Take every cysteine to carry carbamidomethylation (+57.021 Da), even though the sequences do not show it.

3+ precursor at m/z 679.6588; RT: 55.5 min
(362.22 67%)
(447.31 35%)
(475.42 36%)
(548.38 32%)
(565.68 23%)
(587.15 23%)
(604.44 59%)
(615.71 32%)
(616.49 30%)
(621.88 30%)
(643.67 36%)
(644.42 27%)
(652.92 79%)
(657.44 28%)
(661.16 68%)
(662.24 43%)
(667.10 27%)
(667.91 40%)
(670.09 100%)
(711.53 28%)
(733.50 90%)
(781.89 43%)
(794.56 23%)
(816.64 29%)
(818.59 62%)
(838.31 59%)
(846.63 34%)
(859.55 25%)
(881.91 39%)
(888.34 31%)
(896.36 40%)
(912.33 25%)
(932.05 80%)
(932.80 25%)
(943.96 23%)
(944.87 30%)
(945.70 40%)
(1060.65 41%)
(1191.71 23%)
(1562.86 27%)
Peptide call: SSPNTETLTQ(deam)MIEEISQK (confidence 95%)
Modifications: deamidation on Q10
Matched intensity: 47%
Backbone bonds with an ion: 10 of 17
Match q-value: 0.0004
Protein match: UPF0435 protein YfkK (yfkK, O35019)
Location: 2-19
Protein's organism: Bacillus subtilis
Fragment matches: y3+ = 362.22, y4+ = 475.42, y5+ = 604.44, b12++ = 652.92, y11++ = 661.16, y12++ = 711.53, y6+ = 733.50, b14++ = 781.89, b15++ = 838.31, y7+ = 846.63, b16++ = 881.91, y16++ = 932.05, b10+ = 1060.65, b11+ = 1191.71, b14+ = 1562.86

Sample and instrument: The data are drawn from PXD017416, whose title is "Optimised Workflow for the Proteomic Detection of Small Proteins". Taxon: Bacillus subtilis subsp. subtilis str. 168. Sample details: strain: 168 trp+; material: cells (intracellular proteins); extract: Lys-C digest; method: LTQ Orbitrap Elite, CID. Fragmentation | CID. The fragment scans are low resolution (about ±0.5 m/z).